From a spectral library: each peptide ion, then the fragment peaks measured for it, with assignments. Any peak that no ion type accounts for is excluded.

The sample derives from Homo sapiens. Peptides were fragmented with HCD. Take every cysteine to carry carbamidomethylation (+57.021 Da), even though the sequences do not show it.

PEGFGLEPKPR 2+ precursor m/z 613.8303
Masse 1000.5558 Int. 999 y9 / Masse 497.3186 Int. 902 y4 / Masse 199.1073 Int. 675 a2 / Masse 1129.5972 Int. 648 y10 / Masse 284.1239 Int. 619 b3 / Masse 796.4651 Int. 617 y7 / Masse 272.1714 Int. 469 y2 / Masse 227.1023 Int. 465 b2 / Masse 175.1187 Int. 367 y1 / Masse 120.0804 Int. 352 Imm-F /
Masse 626.3621 Int. 267 y5 / Masse 739.4397 Int. 182 y6 / Masse 943.5351 Int. 178 y8 / Masse 226.1548 Int. 157 int PK
Probability correct: 0.99